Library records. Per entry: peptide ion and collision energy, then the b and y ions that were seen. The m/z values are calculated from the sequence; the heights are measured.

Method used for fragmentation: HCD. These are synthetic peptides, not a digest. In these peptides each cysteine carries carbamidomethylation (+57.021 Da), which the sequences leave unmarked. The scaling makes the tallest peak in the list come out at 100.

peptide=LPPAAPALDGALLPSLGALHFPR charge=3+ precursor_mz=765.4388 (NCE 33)
175.119 3 y1+
211.144 20 b2+
272.172 9 y2+
278.653 2 y4++
308.197 3 b3+
379.234 4 b4+
399.224 3 y7++
419.240 9 y3+
450.271 16 b5+
455.767 4 y8++
499.283 4 y9++
547.324 1 b6+
547.809 48 y10++
556.299 9 y4+
604.351 7 y11++
618.361 5 b7+
669.383 6 y5+
724.922 3 y14++
731.445 3 b8+
740.420 5 y6+
782.436 3 y15++
797.442 27 y7+
838.978 2 y16++
846.472 2 b9+
874.496 2 y17++
903.493 8 b10+
910.526 6 y8+
923.023 19 y18++
958.541 4 y19++
974.531 29 b11+
997.558 9 y9+
1012.072 4 b21++
1042.586 20 y21++
1087.615 19 b12+
1094.611 100 y10+
1200.699 6 b13+
1207.695 12 y11+
1320.779 6 y12+
1448.837 5 y14+
1563.864 3 y15+

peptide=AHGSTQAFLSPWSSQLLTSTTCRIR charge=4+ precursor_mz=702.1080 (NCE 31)
175.119 4 y1+
209.103 5 b2+
327.154 7 b7++
353.157 2 b4+
400.688 8 b8++
457.230 4 b9++
500.746 4 b10++
554.301 3 y9++
582.263 8 b6+
602.649 37 y15+++
631.660 8 y16+++
653.300 40 b7+
718.377 13 y18+++
718.388 13 y12++
761.904 34 y13++
800.369 35 b8+
854.944 24 y14++
903.470 100 y15++
913.453 11 b9+
946.986 56 y16++
994.510 3 y8+
1000.485 6 b10+
1000.497 6 b19++
1003.528 19 y17++
1077.062 3 y18++

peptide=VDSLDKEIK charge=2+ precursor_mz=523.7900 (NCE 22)
147.113 20 y1+
215.103 33 b2+
260.197 71 y2+
302.135 8 b3+
373.226 1 y6++
389.239 2 y3+
415.219 1 b4+
416.742 100 y7++
474.256 40 y8++
517.334 11 y4+
530.246 8 b5+
632.361 7 y5+
658.341 2 b6+
745.445 4 y6+
787.383 29 b7+
832.477 17 y7+
900.467 10 b8+
947.504 8 y8+

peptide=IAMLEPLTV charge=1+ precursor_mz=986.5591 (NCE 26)
185.128 1 b2+
219.134 8 y2+
316.169 12 b3+
332.218 1 y3+
429.271 100 y4+
558.296 29 b5+
655.348 7 b6+
671.397 2 y6+
768.432 11 b7+
802.438 2 y7+
869.480 9 b8+

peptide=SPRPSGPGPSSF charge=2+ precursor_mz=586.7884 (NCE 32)
166.086 22 y1+
185.092 8 b2+
253.118 31 y2+
340.180 4 b7++
341.193 18 b3+
368.690 13 b8++
417.217 19 b9++
437.203 17 y4+
460.733 11 b10++
494.225 3 y5+
504.249 6 b11++
525.278 11 b5+
543.272 3 y11++
582.299 36 b6+
591.277 12 y6+
648.299 5 y7+
679.352 5 b7+
736.374 100 b8+
832.384 6 y9+
920.458 26 b10+
988.485 3 y10+
1007.490 10 b11+

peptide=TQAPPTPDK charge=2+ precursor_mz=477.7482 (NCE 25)
147.113 1 y1+
230.114 86 b2+
262.140 1 y2+
301.151 44 b3+
327.676 6 y6++
359.193 9 y3+
363.195 2 y7++
398.203 1 b4+
427.224 2 y8++
460.240 4 y4+
495.256 1 b5+
557.293 7 y5+
596.304 2 b6+
654.346 87 y6+
725.383 100 y7+
808.384 1 b8+
853.441 1 y8+

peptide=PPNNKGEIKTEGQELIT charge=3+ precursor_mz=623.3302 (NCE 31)
120.066 26 y1+
195.113 1 b2+
233.150 20 y2+
304.661 1 b6++
309.156 1 b3+
369.182 1 b7++
423.199 2 b4+
425.725 2 b8++
489.772 3 b9++
551.294 4 b5+
566.316 1 y10++
604.817 5 b11++
608.315 1 b6+
633.328 2 b12++
697.357 18 b13++
737.358 4 b7+
761.878 83 b14++
818.420 100 b15++
850.442 7 b8+
874.963 11 b16++
978.537 3 b9+
1079.584 1 b10+
1208.627 1 b11+